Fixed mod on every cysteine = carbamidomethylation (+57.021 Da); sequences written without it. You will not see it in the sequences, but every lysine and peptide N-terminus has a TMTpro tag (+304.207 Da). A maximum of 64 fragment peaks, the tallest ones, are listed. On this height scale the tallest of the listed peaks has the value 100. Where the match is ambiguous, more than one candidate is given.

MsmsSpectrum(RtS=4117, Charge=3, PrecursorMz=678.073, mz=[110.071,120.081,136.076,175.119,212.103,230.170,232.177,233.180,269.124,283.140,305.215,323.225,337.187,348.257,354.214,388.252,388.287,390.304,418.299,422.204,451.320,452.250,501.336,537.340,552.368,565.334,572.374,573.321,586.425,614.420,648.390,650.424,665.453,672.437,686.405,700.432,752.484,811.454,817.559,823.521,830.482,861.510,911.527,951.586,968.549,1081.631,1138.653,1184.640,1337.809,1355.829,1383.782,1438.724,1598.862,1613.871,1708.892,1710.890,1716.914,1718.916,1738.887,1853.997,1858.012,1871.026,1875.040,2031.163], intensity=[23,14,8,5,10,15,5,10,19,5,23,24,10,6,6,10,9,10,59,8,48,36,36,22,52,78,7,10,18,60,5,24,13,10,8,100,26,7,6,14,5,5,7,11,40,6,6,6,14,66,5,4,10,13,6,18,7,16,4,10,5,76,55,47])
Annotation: 451.320 [y1], 552.368 [y2], 665.453 [y3], 752.484 [y4], 823.521 [y5], 951.586 [y7], 418.299 [b1], 572.374 [b3], 700.432 [b4], 911.527 [b6], 968.549 [b7], 1081.631 [b8], 1138.653 [b9], 390.304 [a1], 672.437 [a4], 269.124 [PNG internal], 283.140 [PGQ internal], 305.215 [tag ion]
Call: LPGQPNGLGAASITK [near certain]
Theoretical neutral mass: 2031.1974 Da; Explained intensity: 35%; From protein: F-box/LRR-repeat protein 16 (Fbxl16, Q5MJ12); Precursor neutral mass: 2031.197 Da

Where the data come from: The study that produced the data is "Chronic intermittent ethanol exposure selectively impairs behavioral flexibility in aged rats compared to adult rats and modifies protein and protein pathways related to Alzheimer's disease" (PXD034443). Organism: Rattus norvegicus. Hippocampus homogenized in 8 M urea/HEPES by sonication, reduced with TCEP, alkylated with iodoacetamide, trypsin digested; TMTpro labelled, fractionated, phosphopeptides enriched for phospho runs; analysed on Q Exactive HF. Sample conditions: material: hippocampus; time: aged (70 weeks old at start); tmt mix: ethanol gavage and water gavage rats; fraction: 14. Peptides were produced with trypsin as the protease. MS used: Q Exactive HF.